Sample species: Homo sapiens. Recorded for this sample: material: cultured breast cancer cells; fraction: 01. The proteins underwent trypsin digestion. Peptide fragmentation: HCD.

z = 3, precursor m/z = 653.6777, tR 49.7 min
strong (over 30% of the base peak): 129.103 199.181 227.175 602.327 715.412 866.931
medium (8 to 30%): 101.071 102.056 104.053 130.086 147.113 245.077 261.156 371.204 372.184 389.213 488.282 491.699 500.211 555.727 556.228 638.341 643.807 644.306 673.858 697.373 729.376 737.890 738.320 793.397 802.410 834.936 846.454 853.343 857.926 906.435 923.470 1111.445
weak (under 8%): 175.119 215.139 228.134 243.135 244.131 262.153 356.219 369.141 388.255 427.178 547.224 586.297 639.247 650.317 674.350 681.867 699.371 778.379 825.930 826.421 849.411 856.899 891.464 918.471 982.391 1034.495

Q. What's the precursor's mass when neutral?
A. It is 1958.011 Da, since (m/z − 1.00728) × 3 gives that value.

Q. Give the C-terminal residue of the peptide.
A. Lysine, i.e. K.

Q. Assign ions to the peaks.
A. y14^2 = 866.931; a2 = 199.181; b2 = 227.175; y1-H2O = 129.103; y13^2 = 802.410; y14-CH4SO^2 = 834.936; y15^2 = 923.470; y14-H2O^2 = 857.926; y1 = 147.113; y11^2 = 673.858; y12^2 = 737.890; Q immonium = 101.071; M immonium = 104.053; y13-H2O^2 = 793.397; y10^2 = 638.341; y1-NH3 = 130.086; y7 = 906.435; E immonium = 102.056; y12-NH3^2 = 729.376; y5 = 650.317; y6 = 778.379; y3 = 388.255; y8 = 1034.495; internal-LE-CO = 215.139; internal-LE = 243.135; b3 = 356.219

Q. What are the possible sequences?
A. LLEEQAKLQQQM[+15.9949]DLQK
Posterior probability: 0.99
Runners-up: none

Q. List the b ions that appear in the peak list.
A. b2 and b3.